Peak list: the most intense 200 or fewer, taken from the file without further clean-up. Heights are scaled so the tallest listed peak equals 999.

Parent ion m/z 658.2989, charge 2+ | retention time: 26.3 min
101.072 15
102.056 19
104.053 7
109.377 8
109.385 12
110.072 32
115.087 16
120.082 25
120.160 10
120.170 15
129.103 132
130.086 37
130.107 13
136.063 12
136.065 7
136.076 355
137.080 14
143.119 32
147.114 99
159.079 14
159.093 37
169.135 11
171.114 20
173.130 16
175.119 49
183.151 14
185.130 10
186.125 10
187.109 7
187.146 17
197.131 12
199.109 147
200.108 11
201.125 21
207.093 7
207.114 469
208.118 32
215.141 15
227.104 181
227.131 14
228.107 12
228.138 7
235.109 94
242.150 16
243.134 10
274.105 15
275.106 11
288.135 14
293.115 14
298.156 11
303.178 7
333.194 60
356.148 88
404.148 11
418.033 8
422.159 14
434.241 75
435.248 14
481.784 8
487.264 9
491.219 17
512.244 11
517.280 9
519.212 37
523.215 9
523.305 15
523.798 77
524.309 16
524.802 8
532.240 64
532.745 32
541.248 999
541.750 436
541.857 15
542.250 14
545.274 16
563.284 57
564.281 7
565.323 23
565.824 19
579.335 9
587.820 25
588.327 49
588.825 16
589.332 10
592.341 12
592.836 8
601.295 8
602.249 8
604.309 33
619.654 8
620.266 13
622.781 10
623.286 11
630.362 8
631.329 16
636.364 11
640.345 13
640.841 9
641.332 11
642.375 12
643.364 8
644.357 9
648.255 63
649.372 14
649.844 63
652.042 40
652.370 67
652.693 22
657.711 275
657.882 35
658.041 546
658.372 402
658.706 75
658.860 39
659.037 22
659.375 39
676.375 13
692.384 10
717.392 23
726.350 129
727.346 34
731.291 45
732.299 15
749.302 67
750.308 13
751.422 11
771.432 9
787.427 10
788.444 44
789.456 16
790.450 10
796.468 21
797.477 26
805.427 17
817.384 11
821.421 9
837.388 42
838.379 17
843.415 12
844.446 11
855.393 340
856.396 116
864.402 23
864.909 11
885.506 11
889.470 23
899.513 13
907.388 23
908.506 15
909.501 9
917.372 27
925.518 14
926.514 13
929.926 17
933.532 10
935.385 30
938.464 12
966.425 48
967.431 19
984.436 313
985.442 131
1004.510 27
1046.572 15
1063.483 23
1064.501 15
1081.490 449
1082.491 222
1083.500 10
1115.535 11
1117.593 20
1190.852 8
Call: AYPEEYETWK [0.99]
Modified residues: none
Explained intensity: 62%
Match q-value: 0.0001
From protein: nitrite reductase (cytochrome; ammonia-forming) (C3Y92_17155, A0A4P6HQ15)
Measured neutral mass: 1314.583 Da
Fragment ions: [(147.114, "y1+ +K"), (333.194, "y2+ +W"), (434.241, "y3+ +T"), (563.284, "y4+ +E"), (726.350, "y5+ +Y"), (855.393, "y6+ +E"), (984.436, "y7+ +E"), (1081.490, "y8+ +P"), (541.248, "y8++"), (622.781, "y9++ +Y"), (235.109, "b2+ +AY"), (129.103, "y1-H2O+"), (130.086, "y1-NH3+"), (545.274, "y4-H2O+"), (837.388, "y6-H2O+"), (966.425, "y7-H2O+"), (1063.483, "y8-H2O+"), (532.240, "y8-H2O++"), (207.114, "a2+"), (199.109, "internal PE-CO"), (227.104, "internal PE"), (275.106, "internal EY-H2O"), (288.135, "internal TW"), (293.115, "internal EY"), (356.148, "internal PEE"), (404.148, "internal EEY-H2O"), (422.159, "internal EEY"), (519.212, "internal YPEE"), (648.255, "internal PEEYE"), (749.302, "internal PEEYET"), (102.056, "E immonium"), (136.076, "Y immonium"), (159.093, "W immonium"), (130.107, "y1-H2O+ M+1"), (137.080, "Y immonium M+1"), (208.118, "a2+ M+1"), (228.107, "internal PE M+1"), (435.248, "y3+ M+1"), (532.745, "y8-H2O++ M+1"), (541.750, "y8++ M+1"), (542.250, "y8++ M+2"), (623.286, "y9++ M+1"), (750.308, "internal PEEYET M+1"), (856.396, "y6+ M+1"), (967.431, "y7-H2O+ M+1"), (985.442, "y7+ M+1"), (1082.491, "y8+ M+1"), (1083.500, "y8+ M+2")]
Looks chimeric with: RIQVIADETRPFLQGAR (3+), giving y1+ 175.119, y3+ 303.178, y7+ 788.444, b7+ 796.468, b8+ 925.518

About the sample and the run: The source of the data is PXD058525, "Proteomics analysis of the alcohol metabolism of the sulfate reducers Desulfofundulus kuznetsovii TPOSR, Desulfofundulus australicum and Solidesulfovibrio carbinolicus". The protease used was trypsin. The measurements used Orbitrap Exploris 480 as the mass spectrometer and HCD for fragmentation.